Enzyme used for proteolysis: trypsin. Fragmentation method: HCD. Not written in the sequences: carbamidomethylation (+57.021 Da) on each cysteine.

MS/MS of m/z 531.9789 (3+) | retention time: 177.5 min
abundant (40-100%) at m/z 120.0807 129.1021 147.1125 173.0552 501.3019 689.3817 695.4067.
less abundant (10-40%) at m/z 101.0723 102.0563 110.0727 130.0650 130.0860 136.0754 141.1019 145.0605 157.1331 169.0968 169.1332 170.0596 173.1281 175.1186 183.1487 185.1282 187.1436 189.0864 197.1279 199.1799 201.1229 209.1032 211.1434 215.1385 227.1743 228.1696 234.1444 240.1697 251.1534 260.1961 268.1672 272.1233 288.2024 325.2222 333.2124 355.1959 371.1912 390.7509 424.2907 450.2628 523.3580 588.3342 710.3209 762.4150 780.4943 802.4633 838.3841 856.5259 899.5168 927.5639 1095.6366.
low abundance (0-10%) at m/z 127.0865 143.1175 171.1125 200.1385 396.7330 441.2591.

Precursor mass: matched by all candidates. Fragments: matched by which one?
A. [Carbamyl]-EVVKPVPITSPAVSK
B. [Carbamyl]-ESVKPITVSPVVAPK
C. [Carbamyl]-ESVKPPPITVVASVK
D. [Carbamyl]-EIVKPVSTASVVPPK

Candidate A: [Carbamyl]-EVVKPVPITSPAVSK. Per candidate, the matched b and y ions number 16 for A, 2 for B, 3 for C and 3 for D.

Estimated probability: 99%
Assignments:
147.1125 → y1
234.1444 → y2
333.2124 → y3
501.3019 → y5
251.1534 → y5++
588.3342 → y6
689.3817 → y7
802.4633 → y8
899.5168 → y9
450.2628 → y9++
1095.6366 → y11
173.0552 → b1
272.1233 → b2
371.1912 → b3
695.4067 → b6
396.7330 → b7++
129.1021 → y1-H2O
130.0860 → y1-NH3
441.2591 → y9-H2O++
145.0605 → a1
141.1019 → int. PA-CO
143.1175 → int. AV-CO
169.0968 → int. PA
169.1332 → int. PV-CO
171.1125 → int. AV
183.1487 → int. PI-CO
187.1436 → int. IT-CO
189.0864 → int. TS
197.1279 → int. PV
211.1434 → int. PI
215.1385 → int. IT
228.1696 → int. VK
268.1672 → int. PAV
325.2222 → int. VKP
355.1959 → int. SPAV
424.2907 → int. VVKP
102.0563 → immonium E